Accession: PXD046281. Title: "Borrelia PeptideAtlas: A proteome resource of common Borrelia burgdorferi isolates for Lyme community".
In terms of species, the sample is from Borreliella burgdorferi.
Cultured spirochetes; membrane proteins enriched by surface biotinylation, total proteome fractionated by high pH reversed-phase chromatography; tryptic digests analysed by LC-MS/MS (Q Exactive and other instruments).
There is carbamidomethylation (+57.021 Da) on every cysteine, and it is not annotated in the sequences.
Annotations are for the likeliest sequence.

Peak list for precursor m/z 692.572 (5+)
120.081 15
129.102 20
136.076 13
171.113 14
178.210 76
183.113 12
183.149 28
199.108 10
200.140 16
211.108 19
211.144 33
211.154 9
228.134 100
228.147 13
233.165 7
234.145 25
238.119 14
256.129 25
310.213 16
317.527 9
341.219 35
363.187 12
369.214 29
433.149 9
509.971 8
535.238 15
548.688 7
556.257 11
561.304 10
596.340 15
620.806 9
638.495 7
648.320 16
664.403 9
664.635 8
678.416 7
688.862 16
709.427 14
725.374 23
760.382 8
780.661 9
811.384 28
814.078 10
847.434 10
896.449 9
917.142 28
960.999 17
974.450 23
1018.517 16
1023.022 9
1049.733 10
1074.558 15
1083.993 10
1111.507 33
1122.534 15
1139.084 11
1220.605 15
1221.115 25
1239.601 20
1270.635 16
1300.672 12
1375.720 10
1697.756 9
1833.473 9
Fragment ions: 129.102 is y1-H2O | 136.076 is Imm-Y | 171.113 is GI internal | 183.149 is IP-CO internal | 199.108 is PT internal | 200.140 is a2 | 211.108 is b2-NH3 | 211.144 is IP internal | 228.134 is b2 | 234.145 is y2 | 238.119 is PTG-H2O internal | 256.129 is PTG internal | 310.213 is PLV internal | 341.219 is b3 | 363.187 is y3 | 369.214 is IPTG internal | 535.238 is y5 | 556.257 is y9²⁺ | 596.340 is b6 | 648.320 is y6 | 709.427 is b7 | 725.374 is y12²⁺ | 811.384 is y7 | 814.078 is y20³⁺ | 896.449 is y15²⁺ | 917.142 is y23³⁺ | 974.450 is y8 | 1074.558 is y18²⁺ | 1111.507 is y9 | 1139.084 is y19²⁺ | 1220.605 is y20²⁺ | 1221.115 is y20²⁺ M+1 | 1239.601 is y10
Proposed sequence: LNIPTGIPLVYELDKDLNPIKHYYLGDESK with an M+1 precursor (confidence 0.90)
Modifications: none | Chemical formula: C160H249N37O48 | Backbone bonds with an ion: 17 of 29 | Neutral mass: 3457.824 Da (M+1 peak) | Order taken from the database: L1-N2, P4-G6, P8-V10, L13-K15, D16-N18, P19-I20, G26-D27, S29-K30